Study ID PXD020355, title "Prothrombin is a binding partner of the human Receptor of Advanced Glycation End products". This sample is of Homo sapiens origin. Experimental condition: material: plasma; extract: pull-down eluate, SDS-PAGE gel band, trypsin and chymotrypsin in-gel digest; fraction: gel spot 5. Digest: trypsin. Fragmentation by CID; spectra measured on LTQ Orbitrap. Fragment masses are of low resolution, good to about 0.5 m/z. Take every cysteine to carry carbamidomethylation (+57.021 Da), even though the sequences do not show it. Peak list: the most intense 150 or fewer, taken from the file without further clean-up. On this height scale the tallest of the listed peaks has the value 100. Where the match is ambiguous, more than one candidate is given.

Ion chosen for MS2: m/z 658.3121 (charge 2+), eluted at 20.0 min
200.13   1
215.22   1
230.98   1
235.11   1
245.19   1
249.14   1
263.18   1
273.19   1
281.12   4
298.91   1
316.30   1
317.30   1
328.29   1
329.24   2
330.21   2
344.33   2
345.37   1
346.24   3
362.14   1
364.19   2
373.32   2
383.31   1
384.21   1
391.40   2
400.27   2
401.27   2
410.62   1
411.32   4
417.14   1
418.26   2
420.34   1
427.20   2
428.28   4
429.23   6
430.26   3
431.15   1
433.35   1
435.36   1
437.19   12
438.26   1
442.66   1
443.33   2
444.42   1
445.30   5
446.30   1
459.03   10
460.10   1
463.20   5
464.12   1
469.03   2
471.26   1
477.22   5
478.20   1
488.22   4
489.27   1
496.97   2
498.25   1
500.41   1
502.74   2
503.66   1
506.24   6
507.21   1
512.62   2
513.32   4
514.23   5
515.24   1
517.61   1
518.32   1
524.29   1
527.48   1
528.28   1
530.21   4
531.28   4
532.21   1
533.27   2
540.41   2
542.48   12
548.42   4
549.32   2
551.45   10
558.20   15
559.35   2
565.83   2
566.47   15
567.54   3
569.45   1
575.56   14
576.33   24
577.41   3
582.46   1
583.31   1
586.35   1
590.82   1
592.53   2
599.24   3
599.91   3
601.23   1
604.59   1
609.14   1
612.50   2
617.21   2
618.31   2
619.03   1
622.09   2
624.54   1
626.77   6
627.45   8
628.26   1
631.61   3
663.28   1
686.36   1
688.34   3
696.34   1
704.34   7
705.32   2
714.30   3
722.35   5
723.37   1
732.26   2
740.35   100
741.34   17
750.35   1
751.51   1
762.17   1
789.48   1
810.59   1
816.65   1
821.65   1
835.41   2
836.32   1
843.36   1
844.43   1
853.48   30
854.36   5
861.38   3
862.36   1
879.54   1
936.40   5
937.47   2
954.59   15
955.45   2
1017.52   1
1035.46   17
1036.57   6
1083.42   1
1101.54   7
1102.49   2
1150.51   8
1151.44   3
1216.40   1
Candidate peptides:
- VDFTLSSERDF, confident
Chemical formula: C58H86N14O21
Calculated monoisotopic mass: 1314.6092 Da
Explained intensity: 58%
Backbone bonds with an ion: 8 of 10
Measured neutral mass: 1314.610 Da
Stretches of unproven order: V1-D2
Ions assigned: [(281.12, "y2"), (437.19, "y3"), (566.47, "y4"), (740.35, "y6"), (853.48, "y7"), (954.59, "y8"), (1101.54, "y9"), (551.45, "y9^2"), (463.20, "b4"), (576.33, "b5"), (1035.46, "b9"), (1150.51, "b10"), (936.40, "y8-H2O"), (542.48, "y9-H2O^2"), (445.30, "b4-H2O"), (558.20, "b5-H2O"), (861.38, "b8-H2O"), (438.26, "y3+i"), (446.30, "b4-H2O+i"), (464.12, "b4+i"), (559.35, "b5-H2O+i"), (567.54, "y4+i"), (577.41, "b5+i"), (741.34, "y6+i"), (854.36, "y7+i"), (862.36, "b8-H2O+i"), (955.45, "y8+i"), (1036.57, "b9+i"), (1102.49, "y9+i"), (1151.44, "b10+i")]